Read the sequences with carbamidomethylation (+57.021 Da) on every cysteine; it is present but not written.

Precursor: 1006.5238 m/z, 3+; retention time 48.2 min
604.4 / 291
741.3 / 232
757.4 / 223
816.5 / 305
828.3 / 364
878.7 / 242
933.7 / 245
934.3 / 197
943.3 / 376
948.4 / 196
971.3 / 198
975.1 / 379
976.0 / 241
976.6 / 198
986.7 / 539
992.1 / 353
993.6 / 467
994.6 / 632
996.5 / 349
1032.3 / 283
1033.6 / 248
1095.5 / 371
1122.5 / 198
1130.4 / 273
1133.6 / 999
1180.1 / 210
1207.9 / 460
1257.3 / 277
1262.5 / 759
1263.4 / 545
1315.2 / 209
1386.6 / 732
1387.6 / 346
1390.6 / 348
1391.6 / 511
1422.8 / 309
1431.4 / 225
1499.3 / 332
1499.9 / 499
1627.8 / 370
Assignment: ASTLLRDEELEEIKKETGFSHSQITR
P(correct): 99%
PTMs: none
Monoisotopic mass: 3016.5465 Da
Share of listed intensity explained: 59%
Backbone bonds with an ion: 10 of 25
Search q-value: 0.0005
Organism: Homo sapiens
Observed mass: 3016.550 Da
Stretches of unproven order: A1-D7, E8-E12, I13-K14, G18-F19, S22-Q23, I24-R26
Fragment matches:
604.4 / 291 [y5]
741.3 / 232 [y6]
757.4 / 223 [b7]
816.5 / 305 [y14²⁺]
828.3 / 364 [y7]
878.7 / 242 [b15²⁺]
933.7 / 245 [n/a]
934.3 / 197 [b16-H2O²⁺ or b16-NH3²⁺]
943.3 / 376 [b16²⁺]
948.4 / 196 [n/a]
971.3 / 198 [n/a]
975.1 / 379 [n/a]
976.0 / 241 [n/a]
976.6 / 198 [n/a]
986.7 / 539 [n/a]
992.1 / 353 [n/a]
993.6 / 467 [b17²⁺]
994.6 / 632 [n/a]
996.5 / 349 [n/a]
1032.3 / 283 [y9]
1033.6 / 248 [n/a]
1095.5 / 371 [b19²⁺]
1122.5 / 198 [y19-NH3²⁺ or y19-H2O²⁺]
1130.4 / 273 [n/a]
1133.6 / 999 [y10]
1180.1 / 210 [n/a]
1207.9 / 460 [b21²⁺]
1257.3 / 277 [b11 or y21-H2O²⁺]
1262.5 / 759 [y11]
1263.4 / 545 [y11 isotope]
1315.2 / 209 [b23²⁺]
1386.6 / 732 [b12]
1387.6 / 346 [b12 isotope]
1390.6 / 348 [y12]
1391.6 / 511 [n/a]
1422.8 / 309 [n/a]
1431.4 / 225 [n/a]
1499.3 / 332 [n/a]
1499.9 / 499 [n/a]
1627.8 / 370 [b14]

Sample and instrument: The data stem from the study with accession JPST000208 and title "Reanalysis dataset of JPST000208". The sample analysed here came from Homo sapiens. Sample details: material: cultured cells; health: colorectal cancer; mixed cell lines: SW480 (non-metastatic) and SW620 (metastatic). Protease used: trypsin. MS/MS acquired on LTQ Orbitrap Velos. The fragment scans are low resolution (about ±0.5 m/z).